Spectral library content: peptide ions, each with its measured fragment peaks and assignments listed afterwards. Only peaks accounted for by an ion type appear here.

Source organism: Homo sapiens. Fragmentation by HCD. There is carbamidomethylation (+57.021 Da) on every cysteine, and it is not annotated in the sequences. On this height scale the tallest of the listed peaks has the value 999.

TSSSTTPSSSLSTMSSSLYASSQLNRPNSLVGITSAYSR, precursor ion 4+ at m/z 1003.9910
104.053 154 M immonium
136.076 168 Y immonium
161.092 62 a2
171.076 39 b2-H2O
175.119 108 y1
189.087 93 b2
212.102 42 int(PN)
258.107 59 b3-H2O
299.135 50 int(PNS)
345.140 49 b4-H2O
359.157 54 int(PSSS)
363.151 41 b4
425.216 58 y3
446.188 129 b5-H2O
496.250 125 y4
547.238 414 b6-H2O
565.249 290 b6
583.282 229 y5
684.328 462 y6
760.911 201 y14^2
797.413 115 y7
817.932 410 y15^2
854.437 816 y8
874.476 385 y16^2
929.992 46 y17-NH3^2
938.495 204 y17^2
953.511 355 y9
982.020 436 y18^2
1018.463 50 b11-H2O
1025.537 712 y19^2
1036.476 50 b11
1052.036 51 y20-H2O^2
1061.058 664 y20^2
1133.572 70 y21-H2O^2
1134.061 134 y21-NH3^2
1142.589 999 y21^2
1150.231 158 y33^3
1183.917 68 y34^3
1199.135 277 y22^2
1206.528 125 b13-H2O
1242.628 145 y23^2
1286.156 68 y24^2
1325.126 58 b26^2
1329.654 207 y25^2
1355.610 56 b14
1364.706 120 y13
1445.714 70 y27^2
1598.658 49 b17-H2O
P(correct): 99%

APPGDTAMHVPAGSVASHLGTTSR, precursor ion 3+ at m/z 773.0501
110.071 77 H immonium
141.102 600 a2
169.097 394 b2
209.139 20 int(HV-CO)
226.118 14 int(PAG)
237.135 15 int(HV)
270.106 23 int(PGD)
367.158 19 int(PPGD)
368.176 23 int(MHV)
386.210 69 y7^2
438.197 28 b5
439.698 21 b9^2
442.194 27 int(PGDTA)
483.256 22 int(PAGSVA)
521.269 204 y5
539.246 32 b6
586.806 20 y12^2
634.353 152 y6
670.848 528 y14^2
685.828 30 b15-H2O^2
694.830 26 b15^2
717.016 188 y22^3
720.381 68 y15^2
749.369 457 y23^3
767.043 37 p-H2O^3
771.409 113 y7
788.913 26 y16^2
854.434 38 y17^2
858.441 143 y8
878.387 79 b9
929.475 182 y9
940.472 83 y19^2
977.446 143 b10
1026.499 88 y21^2
1028.546 36 y10
1066.017 41 y22-H2O^2
1075.027 999 y22^2
1172.590 93 y12
1340.691 705 y14
1439.773 66 y15
P(correct): 99%